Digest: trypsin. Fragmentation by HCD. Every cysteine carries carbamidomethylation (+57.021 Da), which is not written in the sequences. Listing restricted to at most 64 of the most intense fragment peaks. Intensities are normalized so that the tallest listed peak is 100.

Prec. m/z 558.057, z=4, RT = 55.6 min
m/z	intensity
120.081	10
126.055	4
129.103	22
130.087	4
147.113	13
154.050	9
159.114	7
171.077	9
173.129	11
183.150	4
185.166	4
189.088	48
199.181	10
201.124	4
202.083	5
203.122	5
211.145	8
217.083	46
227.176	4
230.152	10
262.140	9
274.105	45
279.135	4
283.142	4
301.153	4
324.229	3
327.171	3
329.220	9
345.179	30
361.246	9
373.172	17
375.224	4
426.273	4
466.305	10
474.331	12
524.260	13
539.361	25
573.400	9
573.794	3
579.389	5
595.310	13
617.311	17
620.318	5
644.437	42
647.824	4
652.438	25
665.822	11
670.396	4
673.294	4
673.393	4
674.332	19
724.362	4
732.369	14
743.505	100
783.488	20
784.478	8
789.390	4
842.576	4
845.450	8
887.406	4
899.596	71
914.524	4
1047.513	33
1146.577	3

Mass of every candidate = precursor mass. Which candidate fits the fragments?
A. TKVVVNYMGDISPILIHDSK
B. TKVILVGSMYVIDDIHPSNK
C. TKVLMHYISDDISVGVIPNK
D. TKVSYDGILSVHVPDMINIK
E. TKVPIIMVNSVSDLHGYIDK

Candidate E: TKVPIIMVNSVSDLHGYIDK. b and y ions that find a matching peak: 3 for A, 3 for B, 3 for C, 3 for D and 19 for E.

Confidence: 99%
Marked peaks: y9 (1047.51), b6 (652.44), b5 (539.36), y1-18 (129.10), b7 (783.49), y12^2 (674.33), y11^2 (617.31), y6 (732.37), y9^2 (524.26), y5 (595.31), y1 (147.11), y12-17^2 (665.82), b2 (230.15), y2 (262.14), b3 (329.22), y7 (845.45), internal VNS-18 (283.14), y1-17 (130.09), internal VNS (301.15), b4 (426.27), y14^2 (789.39), y3 (375.22), y10^2 (573.79), internal PII (324.23), y10 (1146.58)